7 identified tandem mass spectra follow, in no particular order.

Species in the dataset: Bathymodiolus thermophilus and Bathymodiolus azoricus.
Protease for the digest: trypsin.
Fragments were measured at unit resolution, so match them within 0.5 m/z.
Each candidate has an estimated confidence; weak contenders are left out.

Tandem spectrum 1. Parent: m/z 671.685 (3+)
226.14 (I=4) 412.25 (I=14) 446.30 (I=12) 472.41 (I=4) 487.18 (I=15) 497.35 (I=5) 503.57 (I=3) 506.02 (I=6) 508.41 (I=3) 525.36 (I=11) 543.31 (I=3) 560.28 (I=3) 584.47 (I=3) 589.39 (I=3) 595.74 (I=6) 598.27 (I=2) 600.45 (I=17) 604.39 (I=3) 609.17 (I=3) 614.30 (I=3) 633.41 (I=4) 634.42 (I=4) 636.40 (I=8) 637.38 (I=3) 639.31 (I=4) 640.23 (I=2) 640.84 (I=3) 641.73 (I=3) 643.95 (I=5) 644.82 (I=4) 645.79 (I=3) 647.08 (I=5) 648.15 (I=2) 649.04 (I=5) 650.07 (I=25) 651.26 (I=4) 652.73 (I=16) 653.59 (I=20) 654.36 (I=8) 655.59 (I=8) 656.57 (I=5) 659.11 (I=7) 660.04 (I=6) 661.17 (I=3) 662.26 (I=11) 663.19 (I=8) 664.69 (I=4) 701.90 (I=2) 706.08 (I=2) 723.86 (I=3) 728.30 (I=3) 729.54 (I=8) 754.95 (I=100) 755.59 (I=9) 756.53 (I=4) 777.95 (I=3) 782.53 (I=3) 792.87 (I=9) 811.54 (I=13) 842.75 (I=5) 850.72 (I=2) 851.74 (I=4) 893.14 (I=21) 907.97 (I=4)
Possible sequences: {"EVYLYPENYLEPSLRK": "99%"}
Matched intensity: 35%
Annotated peaks:
226.14 (I=4)(none) 412.25 (I=14)(none) 446.30 (I=12)(none) 472.41 (I=4)(none) 487.18 (I=15)(b4-H2O+) 497.35 (I=5)(none) 503.57 (I=3)(none) 506.02 (I=6)(none) 508.41 (I=3)(none) 525.36 (I=11)(none) 543.31 (I=3)(none) 560.28 (I=3)(none) 584.47 (I=3)(none) 589.39 (I=3)(none) 595.74 (I=6)(none) 598.27 (I=2)(none) 600.45 (I=17)(y5+) 604.39 (I=3)(none) 609.17 (I=3)(none) 614.30 (I=3)(none) 633.41 (I=4)(none) 634.42 (I=4)(none) 636.40 (I=8)(none) 637.38 (I=3)(none) 639.31 (I=4)(none) 640.23 (I=2)(none) 640.84 (I=3)(none) 641.73 (I=3)(none) 643.95 (I=5)(none) 644.82 (I=4)(none) 645.79 (I=3)(none) 647.08 (I=5)(none) 648.15 (I=2)(none) 649.04 (I=5)(none) 650.07 (I=25)(none) 651.26 (I=4)(none) 652.73 (I=16)(none) 653.59 (I=20)(none) 654.36 (I=8)(none) 655.59 (I=8)(none) 656.57 (I=5)(none) 659.11 (I=7)(none) 660.04 (I=6)(none) 661.17 (I=3)(none) 662.26 (I=11)(none) 663.19 (I=8)(none) 664.69 (I=4)(none) 701.90 (I=2)(none) 706.08 (I=2)(none) 723.86 (I=3)(none) 728.30 (I=3)(none) 729.54 (I=8)(y6+) 754.95 (I=100)(y12++) 755.59 (I=9)(none) 756.53 (I=4)(none) 777.95 (I=3)(none) 782.53 (I=3)(none) 792.87 (I=9)(none) 811.54 (I=13)(y13++) 842.75 (I=5)(none) 850.72 (I=2)(none) 851.74 (I=4)(none) 893.14 (I=21)(y14++) 907.97 (I=4)(none)

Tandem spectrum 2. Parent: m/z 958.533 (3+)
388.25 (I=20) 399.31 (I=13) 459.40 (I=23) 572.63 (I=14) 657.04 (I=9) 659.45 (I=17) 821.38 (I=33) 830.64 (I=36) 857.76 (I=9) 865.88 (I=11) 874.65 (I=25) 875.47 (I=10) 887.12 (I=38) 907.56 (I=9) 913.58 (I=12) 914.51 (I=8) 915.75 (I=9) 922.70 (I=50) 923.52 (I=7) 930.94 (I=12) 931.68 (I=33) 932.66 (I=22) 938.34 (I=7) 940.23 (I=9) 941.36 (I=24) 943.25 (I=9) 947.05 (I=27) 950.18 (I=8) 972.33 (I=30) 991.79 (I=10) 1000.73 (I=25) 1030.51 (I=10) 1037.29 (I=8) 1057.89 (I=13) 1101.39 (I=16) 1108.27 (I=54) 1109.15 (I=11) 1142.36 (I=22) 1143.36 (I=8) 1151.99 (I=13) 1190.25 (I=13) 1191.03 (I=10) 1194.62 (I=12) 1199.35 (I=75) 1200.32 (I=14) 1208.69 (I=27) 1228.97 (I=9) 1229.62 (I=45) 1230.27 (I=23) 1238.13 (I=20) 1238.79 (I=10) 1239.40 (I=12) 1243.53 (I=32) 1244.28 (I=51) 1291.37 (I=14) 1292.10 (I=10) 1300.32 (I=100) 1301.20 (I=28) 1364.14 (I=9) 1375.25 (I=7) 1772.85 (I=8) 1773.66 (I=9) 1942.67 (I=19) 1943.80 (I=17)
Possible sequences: {"ITAIPNYANQFIIEAIAVGNTSIAIQK": "90%"}
Matched intensity: 59%
Annotated peaks:
388.25 (I=20)(y3+) 399.31 (I=13)(b4+) 459.40 (I=23)(y4+) 572.63 (I=14)(y5+) 657.04 (I=9)(none) 659.45 (I=17)(y6+) 821.38 (I=33)(y16++) 830.64 (I=36)(b15++) 857.76 (I=9)(none) 865.88 (I=11)(none) 874.65 (I=25)(y8+) 875.47 (I=10)(y8+ iso1) 887.12 (I=38)(b16++) 907.56 (I=9)(none) 913.58 (I=12)(y9-H2O+ or b17-H2O++) 914.51 (I=8)(none) 915.75 (I=9)(none) 922.70 (I=50)(b17++) 923.52 (I=7)(none) 930.94 (I=12)(none) 931.68 (I=33)(y9+) 932.66 (I=22)(y9+ iso1) 938.34 (I=7)(none) 940.23 (I=9)(none) 941.36 (I=24)(none) 943.25 (I=9)(none) 947.05 (I=27)(none) 950.18 (I=8)(none) 972.33 (I=30)(b18++) 991.79 (I=10)(b19-H2O++) 1000.73 (I=25)(b19++) 1030.51 (I=10)(y10+) 1037.29 (I=8)(none) 1057.89 (I=13)(b20++) 1101.39 (I=16)(none) 1108.27 (I=54)(b21++) 1109.15 (I=11)(none) 1142.36 (I=22)(none) 1143.36 (I=8)(none) 1151.99 (I=13)(b22++) 1190.25 (I=13)(none) 1191.03 (I=10)(none) 1194.62 (I=12)(none) 1199.35 (I=75)(b23-H2O++) 1200.32 (I=14)(none) 1208.69 (I=27)(none) 1228.97 (I=9)(none) 1229.62 (I=45)(none) 1230.27 (I=23)(none) 1238.13 (I=20)(y23++) 1238.79 (I=10)(none) 1239.40 (I=12)(none) 1243.53 (I=32)(b24++) 1244.28 (I=51)(none) 1291.37 (I=14)(b25-H2O++) 1292.10 (I=10)(none) 1300.32 (I=100)(b25++) 1301.20 (I=28)(none) 1364.14 (I=9)(b26++) 1375.25 (I=7)(none) 1772.85 (I=8)(b16+) 1773.66 (I=9)(b16+ iso1) 1942.67 (I=19)(none) 1943.80 (I=17)(none)

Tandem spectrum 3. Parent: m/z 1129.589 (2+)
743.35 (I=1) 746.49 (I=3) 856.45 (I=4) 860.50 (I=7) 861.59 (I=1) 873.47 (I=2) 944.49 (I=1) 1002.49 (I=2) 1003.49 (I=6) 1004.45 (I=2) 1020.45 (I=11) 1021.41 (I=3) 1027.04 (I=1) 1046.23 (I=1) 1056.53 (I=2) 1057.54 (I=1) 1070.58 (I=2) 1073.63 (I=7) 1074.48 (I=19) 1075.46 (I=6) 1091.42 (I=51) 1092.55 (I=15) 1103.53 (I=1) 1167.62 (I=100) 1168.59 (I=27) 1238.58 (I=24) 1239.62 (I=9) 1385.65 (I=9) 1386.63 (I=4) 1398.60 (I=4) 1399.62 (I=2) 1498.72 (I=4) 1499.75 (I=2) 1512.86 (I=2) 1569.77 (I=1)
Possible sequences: {"GNFQELALFAPPINPM[Oxidation]DLVR": "90%"}
Matched intensity: 96%
Annotated peaks:
743.35 (I=1)(none) 746.49 (I=3)(y6+) 856.45 (I=4)(b8-NH3+) 860.50 (I=7)(y7+) 861.59 (I=1)(y7+ iso1) 873.47 (I=2)(b8+) 944.49 (I=1)(none) 1002.49 (I=2)(none) 1003.49 (I=6)(b9-NH3+) 1004.45 (I=2)(b9-NH3+ iso1) 1020.45 (I=11)(b9+) 1021.41 (I=3)(b9+ iso1) 1027.04 (I=1)(none) 1046.23 (I=1)(none) 1056.53 (I=2)(none) 1057.54 (I=1)(none) 1070.58 (I=2)(y9+) 1073.63 (I=7)(b10-H2O+) 1074.48 (I=19)(b10-NH3+) 1075.46 (I=6)(b10-NH3+ iso1) 1091.42 (I=51)(b10+) 1092.55 (I=15)(b10+ iso1) 1103.53 (I=1)(none) 1167.62 (I=100)(y10+) 1168.59 (I=27)(y10+ iso1) 1238.58 (I=24)(y11+) 1239.62 (I=9)(y11+ iso1) 1385.65 (I=9)(y12+) 1386.63 (I=4)(y12+ iso1) 1398.60 (I=4)(b13+) 1399.62 (I=2)(b13+ iso1) 1498.72 (I=4)(y13+) 1499.75 (I=2)(y13+ iso1) 1512.86 (I=2)(none) 1569.77 (I=1)(none)

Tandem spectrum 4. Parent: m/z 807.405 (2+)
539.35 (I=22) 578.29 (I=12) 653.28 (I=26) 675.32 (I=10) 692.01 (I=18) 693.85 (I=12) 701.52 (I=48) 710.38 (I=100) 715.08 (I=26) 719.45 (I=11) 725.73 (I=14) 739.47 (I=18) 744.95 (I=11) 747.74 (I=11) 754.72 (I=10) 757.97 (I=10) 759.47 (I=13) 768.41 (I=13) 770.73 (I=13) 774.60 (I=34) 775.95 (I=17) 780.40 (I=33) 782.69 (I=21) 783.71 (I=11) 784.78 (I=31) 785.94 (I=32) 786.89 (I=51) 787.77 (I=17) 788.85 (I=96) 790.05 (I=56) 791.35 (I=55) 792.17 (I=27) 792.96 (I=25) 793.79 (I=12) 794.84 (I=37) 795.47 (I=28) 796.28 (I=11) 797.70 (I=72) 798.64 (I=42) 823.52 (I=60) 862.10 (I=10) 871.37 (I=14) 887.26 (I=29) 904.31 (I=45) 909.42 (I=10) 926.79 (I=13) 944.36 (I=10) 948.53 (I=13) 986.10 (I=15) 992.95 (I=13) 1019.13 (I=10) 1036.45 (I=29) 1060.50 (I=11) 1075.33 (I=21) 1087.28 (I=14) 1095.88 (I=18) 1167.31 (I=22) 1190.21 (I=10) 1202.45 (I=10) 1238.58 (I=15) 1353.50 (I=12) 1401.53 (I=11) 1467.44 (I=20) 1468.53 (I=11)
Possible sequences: {"VLYAMNVLGNDYNK": "99%"}
Matched intensity: 33%
Annotated peaks:
539.35 (I=22)(y4+) 578.29 (I=12)(b5+) 653.28 (I=26)(y5+) 675.32 (I=10)(b6-NH3+) 692.01 (I=18)(none) 693.85 (I=12)(none) 701.52 (I=48)(y12++) 710.38 (I=100)(y6+) 715.08 (I=26)(none) 719.45 (I=11)(none) 725.73 (I=14)(none) 739.47 (I=18)(none) 744.95 (I=11)(none) 747.74 (I=11)(none) 754.72 (I=10)(none) 757.97 (I=10)(y13++) 759.47 (I=13)(none) 768.41 (I=13)(none) 770.73 (I=13)(none) 774.60 (I=34)(none) 775.95 (I=17)(none) 780.40 (I=33)(none) 782.69 (I=21)(none) 783.71 (I=11)(none) 784.78 (I=31)(none) 785.94 (I=32)(none) 786.89 (I=51)(none) 787.77 (I=17)(none) 788.85 (I=96)(none) 790.05 (I=56)(none) 791.35 (I=55)(b7+) 792.17 (I=27)(b7+ iso1) 792.96 (I=25)(none) 793.79 (I=12)(none) 794.84 (I=37)(none) 795.47 (I=28)(none) 796.28 (I=11)(none) 797.70 (I=72)(none) 798.64 (I=42)(none) 823.52 (I=60)(y7+) 862.10 (I=10)(none) 871.37 (I=14)(none) 887.26 (I=29)(none) 904.31 (I=45)(b8+) 909.42 (I=10)(none) 926.79 (I=13)(none) 944.36 (I=10)(b9-NH3+) 948.53 (I=13)(none) 986.10 (I=15)(none) 992.95 (I=13)(none) 1019.13 (I=10)(none) 1036.45 (I=29)(y9+) 1060.50 (I=11)(none) 1075.33 (I=21)(b10+) 1087.28 (I=14)(none) 1095.88 (I=18)(none) 1167.31 (I=22)(none) 1190.21 (I=10)(none) 1202.45 (I=10)(none) 1238.58 (I=15)(y11+) 1353.50 (I=12)(b12+) 1401.53 (I=11)(y12+) 1467.44 (I=20)(none) 1468.53 (I=11)(none)

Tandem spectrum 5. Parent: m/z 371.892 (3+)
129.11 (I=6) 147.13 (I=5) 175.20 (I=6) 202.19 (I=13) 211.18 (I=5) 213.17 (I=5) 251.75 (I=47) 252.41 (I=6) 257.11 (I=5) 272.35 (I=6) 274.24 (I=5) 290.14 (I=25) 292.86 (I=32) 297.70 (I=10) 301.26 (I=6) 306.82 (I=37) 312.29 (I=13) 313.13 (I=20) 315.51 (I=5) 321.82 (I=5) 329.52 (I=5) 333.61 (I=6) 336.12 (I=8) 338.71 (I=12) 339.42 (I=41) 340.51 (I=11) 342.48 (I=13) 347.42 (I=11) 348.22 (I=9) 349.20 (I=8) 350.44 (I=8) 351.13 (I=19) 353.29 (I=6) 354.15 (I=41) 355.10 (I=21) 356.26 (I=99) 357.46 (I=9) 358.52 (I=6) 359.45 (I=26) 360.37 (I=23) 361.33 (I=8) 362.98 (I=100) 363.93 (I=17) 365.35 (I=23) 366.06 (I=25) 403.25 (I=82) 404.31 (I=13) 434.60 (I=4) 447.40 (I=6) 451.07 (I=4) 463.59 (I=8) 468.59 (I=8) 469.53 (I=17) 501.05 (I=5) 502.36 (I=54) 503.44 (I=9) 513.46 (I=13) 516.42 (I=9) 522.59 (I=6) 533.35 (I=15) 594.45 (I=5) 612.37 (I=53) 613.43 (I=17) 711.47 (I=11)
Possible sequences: {"TSKPVVVIDR": "99%"}
Matched intensity: 46%
Annotated peaks:
129.11 (I=6)(none) 147.13 (I=5)(none) 175.20 (I=6)(y1+) 202.19 (I=13)(y3++) 211.18 (I=5)(none) 213.17 (I=5)(none) 251.75 (I=47)(y4++) 252.41 (I=6)(none) 257.11 (I=5)(b5++) 272.35 (I=6)(none) 274.24 (I=5)(none) 290.14 (I=25)(y2+) 292.86 (I=32)(none) 297.70 (I=10)(b6-H2O++) 301.26 (I=6)(y5++) 306.82 (I=37)(b6++) 312.29 (I=13)(none) 313.13 (I=20)(none) 315.51 (I=5)(none) 321.82 (I=5)(none) 329.52 (I=5)(none) 333.61 (I=6)(none) 336.12 (I=8)(none) 338.71 (I=12)(none) 339.42 (I=41)(none) 340.51 (I=11)(none) 342.48 (I=13)(none) 347.42 (I=11)(b7-H2O++) 348.22 (I=9)(none) 349.20 (I=8)(none) 350.44 (I=8)(none) 351.13 (I=19)(none) 353.29 (I=6)(none) 354.15 (I=41)(none) 355.10 (I=21)(none) 356.26 (I=99)(b7++) 357.46 (I=9)(none) 358.52 (I=6)(none) 359.45 (I=26)(none) 360.37 (I=23)(none) 361.33 (I=8)(none) 362.98 (I=100)(none) 363.93 (I=17)(none) 365.35 (I=23)(none) 366.06 (I=25)(parent-H2O+++) 403.25 (I=82)(y3+) 404.31 (I=13)(y3+ iso1) 434.60 (I=4)(none) 447.40 (I=6)(none) 451.07 (I=4)(none) 463.59 (I=8)(none) 468.59 (I=8)(none) 469.53 (I=17)(none) 501.05 (I=5)(none) 502.36 (I=54)(y4+) 503.44 (I=9)(y4+ iso1) 513.46 (I=13)(b5+) 516.42 (I=9)(none) 522.59 (I=6)(none) 533.35 (I=15)(none) 594.45 (I=5)(none) 612.37 (I=53)(b6+) 613.43 (I=17)(b6+ iso1) 711.47 (I=11)(b7+)

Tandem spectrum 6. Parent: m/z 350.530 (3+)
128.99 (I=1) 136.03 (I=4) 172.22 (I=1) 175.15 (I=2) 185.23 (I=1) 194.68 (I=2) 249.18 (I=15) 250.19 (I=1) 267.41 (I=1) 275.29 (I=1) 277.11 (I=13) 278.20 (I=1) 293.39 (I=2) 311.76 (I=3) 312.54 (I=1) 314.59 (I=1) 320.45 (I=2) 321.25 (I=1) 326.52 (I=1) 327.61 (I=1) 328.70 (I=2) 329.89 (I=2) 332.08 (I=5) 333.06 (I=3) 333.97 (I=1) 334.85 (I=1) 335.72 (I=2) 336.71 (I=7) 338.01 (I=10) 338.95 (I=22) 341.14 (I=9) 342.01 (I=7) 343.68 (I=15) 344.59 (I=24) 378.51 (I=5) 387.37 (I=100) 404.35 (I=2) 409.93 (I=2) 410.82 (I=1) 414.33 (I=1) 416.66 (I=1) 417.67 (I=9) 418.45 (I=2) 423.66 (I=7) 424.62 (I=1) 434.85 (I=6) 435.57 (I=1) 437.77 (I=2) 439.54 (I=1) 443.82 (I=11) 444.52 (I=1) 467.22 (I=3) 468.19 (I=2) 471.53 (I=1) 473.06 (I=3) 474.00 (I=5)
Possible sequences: {"YLTSNKPAR": "99%"}
Matched intensity: 39%
Annotated peaks:
128.99 (I=1)(none) 136.03 (I=4)(none) 172.22 (I=1)(none) 175.15 (I=2)(none) 185.23 (I=1)(none) 194.68 (I=2)(none) 249.18 (I=15)(none) 250.19 (I=1)(none) 267.41 (I=1)(none) 275.29 (I=1)(none) 277.11 (I=13)(none) 278.20 (I=1)(none) 293.39 (I=2)(none) 311.76 (I=3)(none) 312.54 (I=1)(none) 314.59 (I=1)(none) 320.45 (I=2)(none) 321.25 (I=1)(none) 326.52 (I=1)(none) 327.61 (I=1)(none) 328.70 (I=2)(none) 329.89 (I=2)(none) 332.08 (I=5)(none) 333.06 (I=3)(none) 333.97 (I=1)(none) 334.85 (I=1)(none) 335.72 (I=2)(none) 336.71 (I=7)(none) 338.01 (I=10)(none) 338.95 (I=22)(none) 341.14 (I=9)(none) 342.01 (I=7)(none) 343.68 (I=15)(y3+) 344.59 (I=24)(none) 378.51 (I=5)(b3+) 387.37 (I=100)(y7++) 404.35 (I=2)(none) 409.93 (I=2)(none) 410.82 (I=1)(none) 414.33 (I=1)(none) 416.66 (I=1)(none) 417.67 (I=9)(none) 418.45 (I=2)(none) 423.66 (I=7)(none) 424.62 (I=1)(none) 434.85 (I=6)(none) 435.57 (I=1)(none) 437.77 (I=2)(none) 439.54 (I=1)(none) 443.82 (I=11)(y8++) 444.52 (I=1)(none) 467.22 (I=3)(none) 468.19 (I=2)(none) 471.53 (I=1)(none) 473.06 (I=3)(none) 474.00 (I=5)(none)

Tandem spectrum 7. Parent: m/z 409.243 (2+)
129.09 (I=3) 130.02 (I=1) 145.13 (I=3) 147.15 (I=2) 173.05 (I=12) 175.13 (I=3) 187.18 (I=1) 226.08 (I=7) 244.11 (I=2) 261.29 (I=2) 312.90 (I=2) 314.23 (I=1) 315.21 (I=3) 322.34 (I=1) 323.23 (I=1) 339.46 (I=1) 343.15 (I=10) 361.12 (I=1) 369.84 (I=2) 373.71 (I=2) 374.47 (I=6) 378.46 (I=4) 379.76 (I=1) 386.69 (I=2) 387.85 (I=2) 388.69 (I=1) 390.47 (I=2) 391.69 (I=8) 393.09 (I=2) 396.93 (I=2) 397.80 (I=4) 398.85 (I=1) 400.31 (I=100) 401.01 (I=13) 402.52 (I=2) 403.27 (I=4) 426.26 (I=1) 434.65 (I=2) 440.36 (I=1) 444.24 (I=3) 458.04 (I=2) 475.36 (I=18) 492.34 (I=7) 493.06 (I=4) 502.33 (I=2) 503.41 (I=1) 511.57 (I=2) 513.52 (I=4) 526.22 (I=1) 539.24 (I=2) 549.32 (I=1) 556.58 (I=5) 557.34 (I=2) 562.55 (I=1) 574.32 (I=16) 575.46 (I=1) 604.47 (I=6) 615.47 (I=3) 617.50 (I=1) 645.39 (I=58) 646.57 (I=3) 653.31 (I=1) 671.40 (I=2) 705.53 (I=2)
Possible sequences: {"ATAVTINK": "99%"}
Matched intensity: 69%
Annotated peaks:
129.09 (I=3)(y1-H2O+) 130.02 (I=1)(none) 145.13 (I=3)(a2+) 147.15 (I=2)(y1+) 173.05 (I=12)(b2+) 175.13 (I=3)(none) 187.18 (I=1)(none) 226.08 (I=7)(b3-H2O+) 244.11 (I=2)(none) 261.29 (I=2)(y2+) 312.90 (I=2)(none) 314.23 (I=1)(none) 315.21 (I=3)(a4+) 322.34 (I=1)(none) 323.23 (I=1)(none) 339.46 (I=1)(none) 343.15 (I=10)(b4+) 361.12 (I=1)(none) 369.84 (I=2)(none) 373.71 (I=2)(y7++) 374.47 (I=6)(none) 378.46 (I=4)(none) 379.76 (I=1)(none) 386.69 (I=2)(none) 387.85 (I=2)(none) 388.69 (I=1)(none) 390.47 (I=2)(none) 391.69 (I=8)(none) 393.09 (I=2)(none) 396.93 (I=2)(none) 397.80 (I=4)(none) 398.85 (I=1)(none) 400.31 (I=100)(parent-H2O++) 401.01 (I=13)(parent-NH3++) 402.52 (I=2)(none) 403.27 (I=4)(none) 426.26 (I=1)(none) 434.65 (I=2)(none) 440.36 (I=1)(none) 444.24 (I=3)(b5+) 458.04 (I=2)(none) 475.36 (I=18)(y4+) 492.34 (I=7)(none) 493.06 (I=4)(none) 502.33 (I=2)(none) 503.41 (I=1)(none) 511.57 (I=2)(none) 513.52 (I=4)(none) 526.22 (I=1)(none) 539.24 (I=2)(none) 549.32 (I=1)(none) 556.58 (I=5)(none) 557.34 (I=2)(none) 562.55 (I=1)(none) 574.32 (I=16)(y5+) 575.46 (I=1)(y5+ iso1) 604.47 (I=6)(none) 615.47 (I=3)(none) 617.50 (I=1)(none) 645.39 (I=58)(y6+) 646.57 (I=3)(y6+ iso1) 653.31 (I=1)(none) 671.40 (I=2)(none) 705.53 (I=2)(none)